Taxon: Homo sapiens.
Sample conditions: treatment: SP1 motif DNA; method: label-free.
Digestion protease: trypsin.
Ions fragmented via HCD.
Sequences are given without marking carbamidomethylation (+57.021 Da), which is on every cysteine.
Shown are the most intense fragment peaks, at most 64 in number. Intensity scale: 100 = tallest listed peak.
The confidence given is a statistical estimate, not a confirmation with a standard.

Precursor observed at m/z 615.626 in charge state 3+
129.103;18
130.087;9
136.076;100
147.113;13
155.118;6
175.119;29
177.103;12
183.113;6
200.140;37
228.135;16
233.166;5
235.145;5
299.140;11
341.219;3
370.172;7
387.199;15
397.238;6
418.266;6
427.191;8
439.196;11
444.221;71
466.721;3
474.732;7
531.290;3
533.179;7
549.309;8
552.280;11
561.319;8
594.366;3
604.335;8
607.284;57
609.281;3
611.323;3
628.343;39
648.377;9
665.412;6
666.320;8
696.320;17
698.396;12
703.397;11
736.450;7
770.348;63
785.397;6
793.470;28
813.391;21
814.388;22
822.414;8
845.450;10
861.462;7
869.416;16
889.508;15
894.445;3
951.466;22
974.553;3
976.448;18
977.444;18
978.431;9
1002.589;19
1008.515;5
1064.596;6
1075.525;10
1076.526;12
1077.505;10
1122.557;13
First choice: SDVHLNFYVYYGPDR - almost certain
Modified residues: none
Formula: C86H117N21O25
Share of listed intensity explained: 58%
Bonds covered: 10 of 14
Protein: Helicase-like transcription factor (HLTF, Q14527)
Observed mass: 1843.856 Da
Order not shown by the fragments: S1-H4, P13-D14
Fragment assignments:
129.103;18 [unknown]
130.087;9 [unknown]
136.076;100 [imm Y]
147.113;13 [unknown]
155.118;6 [unknown]
175.119;29 [y1]
177.103;12 [unknown]
183.113;6 [unknown]
200.140;37 [int. LN-CO]
228.135;16 [int. LN]
233.166;5 [unknown]
235.145;5 [unknown]
299.140;11 [unknown]
341.219;3 [unknown]
370.172;7 [y3-NH3]
387.199;15 [y3]
397.238;6 [unknown]
418.266;6 [unknown]
427.191;8 [y4-NH3]
439.196;11 [b4]
444.221;71 [y4]
466.721;3 [unknown]
474.732;7 [unknown]
531.290;3 [unknown]
533.179;7 [unknown]
549.309;8 [unknown]
552.280;11 [b5]
561.319;8 [unknown]
594.366;3 [unknown]
604.335;8 [unknown]
607.284;57 [y5]
609.281;3 [unknown]
611.323;3 [unknown]
628.343;39 [unknown]
648.377;9 [unknown]
665.412;6 [unknown]
666.320;8 [b6]
696.320;17 [unknown]
698.396;12 [unknown]
703.397;11 [unknown]
736.450;7 [unknown]
770.348;63 [y6]
785.397;6 [a7]
793.470;28 [unknown]
813.391;21 [b7]
814.388;22 [b7 M+1]
822.414;8 [unknown]
845.450;10 [unknown]
861.462;7 [unknown]
869.416;16 [y7]
889.508;15 [unknown]
894.445;3 [unknown]
951.466;22 [unknown]
974.553;3 [unknown]
976.448;18 [b8]
977.444;18 [b8 M+1]
978.431;9 [unknown]
1002.589;19 [unknown]
1008.515;5 [unknown]
1064.596;6 [unknown]
1075.525;10 [b9]
1076.526;12 [b9 M+1]
1077.505;10 [unknown]
1122.557;13 [unknown]